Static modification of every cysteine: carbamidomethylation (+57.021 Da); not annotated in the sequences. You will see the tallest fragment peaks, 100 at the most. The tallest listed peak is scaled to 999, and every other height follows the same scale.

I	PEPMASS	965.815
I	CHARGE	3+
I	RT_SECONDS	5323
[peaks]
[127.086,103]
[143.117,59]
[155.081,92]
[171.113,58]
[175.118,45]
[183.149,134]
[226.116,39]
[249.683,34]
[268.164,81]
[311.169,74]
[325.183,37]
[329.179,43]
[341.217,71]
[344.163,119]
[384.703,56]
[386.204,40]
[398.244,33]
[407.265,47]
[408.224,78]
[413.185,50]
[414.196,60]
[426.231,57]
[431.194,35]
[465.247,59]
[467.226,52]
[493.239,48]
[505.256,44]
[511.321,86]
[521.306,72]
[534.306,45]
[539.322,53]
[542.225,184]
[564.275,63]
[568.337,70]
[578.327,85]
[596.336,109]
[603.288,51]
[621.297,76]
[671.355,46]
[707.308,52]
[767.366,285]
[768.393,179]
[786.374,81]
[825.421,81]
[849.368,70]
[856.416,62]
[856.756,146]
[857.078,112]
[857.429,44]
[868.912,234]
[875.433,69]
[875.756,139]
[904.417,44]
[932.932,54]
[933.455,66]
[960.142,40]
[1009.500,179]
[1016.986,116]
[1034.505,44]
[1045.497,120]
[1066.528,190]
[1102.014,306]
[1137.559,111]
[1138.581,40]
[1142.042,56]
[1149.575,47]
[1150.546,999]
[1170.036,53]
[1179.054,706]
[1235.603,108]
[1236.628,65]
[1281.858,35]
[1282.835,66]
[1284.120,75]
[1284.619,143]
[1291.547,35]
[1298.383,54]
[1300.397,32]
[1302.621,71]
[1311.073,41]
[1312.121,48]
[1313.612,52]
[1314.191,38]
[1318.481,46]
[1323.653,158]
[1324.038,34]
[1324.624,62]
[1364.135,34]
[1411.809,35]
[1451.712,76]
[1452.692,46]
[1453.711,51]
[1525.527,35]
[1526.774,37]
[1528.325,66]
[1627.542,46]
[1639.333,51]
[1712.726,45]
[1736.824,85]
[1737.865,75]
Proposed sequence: GLTGPIGPP[Oxidation]GPAGAP[Oxidation]GDKGEAGPSGPP[Oxidation]GPTGAR - 0.70
Matched peaks: {"y1+": 175.118, "y7+": 671.355, "y8+": 768.393, "y8++": 384.703, "y9+": 825.421, "y11+": 1009.500, "y11++": 505.256, "y12+": 1066.528, "y13+": 1137.559, "y15+": 1323.653, "y16+": 1451.712, "y19+": 1736.824, "y19++": 868.912, "y20++": 904.417, "y21++": 932.932, "y23++": 1016.986, "y24++": 1045.497, "y25++": 1102.014, "y26++": 1150.546, "y27++": 1179.054, "y28++": 1235.603, "y29++": 1284.120, "b2+": 171.113, "b4+": 329.179, "b5+": 426.231, "b6+": 539.322, "b7+": 596.336, "y26-NH3++": 1142.042, "y27-H2O++": 1170.036, "b4-H2O+": 311.169, "b5-H2O+": 408.224, "b6-H2O+": 521.306, "b7-H2O+": 578.327, "a2+": 143.117, "a6+": 511.321, "parent-NH3+++": 960.142, "internal-GP-CO": 127.086, "internal-GP": 155.081, "internal-GPA": 226.116, "internal-GPI": 268.164, "internal-KGEA": 386.204, "internal-P[Oxidation]GDK": 414.196, "internal-P[Oxidation]GPAGA": 467.226, "internal-PP[Oxidation]GPAG": 493.239, "y29++ M+1": 1284.619}

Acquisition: The digesting enzyme was trypsin. Note that the instrument was LTQ Orbitrap Velos.